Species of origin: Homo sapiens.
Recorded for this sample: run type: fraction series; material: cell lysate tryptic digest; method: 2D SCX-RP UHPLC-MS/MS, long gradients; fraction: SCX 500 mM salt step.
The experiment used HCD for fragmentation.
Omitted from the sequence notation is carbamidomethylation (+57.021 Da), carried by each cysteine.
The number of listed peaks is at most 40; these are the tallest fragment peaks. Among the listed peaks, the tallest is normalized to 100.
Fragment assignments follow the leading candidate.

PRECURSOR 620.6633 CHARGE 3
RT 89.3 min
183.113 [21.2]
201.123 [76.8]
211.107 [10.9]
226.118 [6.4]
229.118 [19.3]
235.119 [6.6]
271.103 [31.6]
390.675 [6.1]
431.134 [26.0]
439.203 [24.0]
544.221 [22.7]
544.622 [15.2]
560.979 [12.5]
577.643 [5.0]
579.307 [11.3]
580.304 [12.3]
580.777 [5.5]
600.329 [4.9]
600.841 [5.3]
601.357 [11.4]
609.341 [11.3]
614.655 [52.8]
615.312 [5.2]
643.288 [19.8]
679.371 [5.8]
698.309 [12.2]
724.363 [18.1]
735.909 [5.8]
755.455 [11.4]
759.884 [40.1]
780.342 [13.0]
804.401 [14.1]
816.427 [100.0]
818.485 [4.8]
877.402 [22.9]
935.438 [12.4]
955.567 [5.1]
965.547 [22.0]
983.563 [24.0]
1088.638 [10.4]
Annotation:
m/z 271.103: y2
m/z 431.134: y3
m/z 544.221: y4
m/z 643.288: y5
m/z 780.342: y6
m/z 390.675: y6 2+
m/z 877.402: y7
m/z 439.203: y7 2+
m/z 724.363: y12 2+
m/z 759.884: y13 2+
m/z 816.427: y14 2+
m/z 544.622: y14 3+
m/z 577.643: y15 3+
m/z 229.118: b2
m/z 983.563: b9
m/z 609.341: b11 2+
m/z 211.107: b2-H2O
m/z 818.485: b8-H2O
m/z 965.547: b9-H2O
m/z 600.329: b11-H2O 2+
m/z 201.123: a2
m/z 955.567: a9
m/z 614.655: prec-H2O 3+
m/z 235.119: int PH
Candidate: EVLAGRPLFPHVLCHN(+0.98)
Est. probability: 99%
Other possibilities: n/a
Formula: C84H130N24O22S
Protein: Heterogeneous nuclear ribonucleoprotein U (HNRNPU, Q00839)
Protein positions: 437-452
Organism: Homo sapiens
Measured neutral mass: 1858.968 Da